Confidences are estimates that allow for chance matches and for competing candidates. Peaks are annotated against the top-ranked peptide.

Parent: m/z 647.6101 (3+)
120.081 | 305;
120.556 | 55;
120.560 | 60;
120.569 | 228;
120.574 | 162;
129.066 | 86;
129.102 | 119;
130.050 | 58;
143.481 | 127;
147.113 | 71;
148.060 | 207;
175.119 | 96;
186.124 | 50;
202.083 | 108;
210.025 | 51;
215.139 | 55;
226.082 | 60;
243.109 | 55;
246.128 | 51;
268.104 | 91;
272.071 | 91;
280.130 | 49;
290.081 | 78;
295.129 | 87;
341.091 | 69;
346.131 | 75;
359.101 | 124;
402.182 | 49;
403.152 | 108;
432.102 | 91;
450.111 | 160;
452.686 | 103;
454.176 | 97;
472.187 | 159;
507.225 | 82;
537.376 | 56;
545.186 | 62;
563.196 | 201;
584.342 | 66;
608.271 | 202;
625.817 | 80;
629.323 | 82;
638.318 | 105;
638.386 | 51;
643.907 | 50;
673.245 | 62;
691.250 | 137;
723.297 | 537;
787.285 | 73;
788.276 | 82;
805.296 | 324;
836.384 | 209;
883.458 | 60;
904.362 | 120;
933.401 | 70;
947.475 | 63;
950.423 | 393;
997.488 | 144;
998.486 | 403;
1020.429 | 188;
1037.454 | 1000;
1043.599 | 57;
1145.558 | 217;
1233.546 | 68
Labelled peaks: 147.113 y1, 507.225 y4, 608.271 y5, 723.297 y6, 836.384 y7, 950.423 y8, 1037.454 y9, 130.050 b1, 290.081 b2, 450.111 b3, 563.196 b4, 691.250 b5, 805.296 b6, 904.362 b7, 129.102 y1-H2O, 933.401 y8-NH3, 1020.429 y9-NH3, 1233.546 y11-NH3, 272.071 b2-H2O, 432.102 b3-H2O, 545.186 b4-H2O, 673.245 b5-H2O, 787.285 b6-H2O, 788.276 b6-NH3, 202.083 internal SN, 243.109 internal QN, 402.182 internal C(+57.02)IQ
Leading candidate: (+42.01)-SC(+57.02)C(+57.02)IQNVSNLDTC(+57.02)EAK
Confidence in the match: 80%
Competing matches: something unlisted - 20%
Neutral mass: 1939.808 Da

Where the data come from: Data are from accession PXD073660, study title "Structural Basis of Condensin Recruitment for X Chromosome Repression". The sample analysed here came from Caenorhabditis elegans. Experimental condition: treatment: BS3 cross-linking; dose: 0.5 mM BS3; extract: in-gel trypsin digest of cross-linked bands. The peptides come from proteins digested with trypsin. Acquired on Orbitrap Ascend.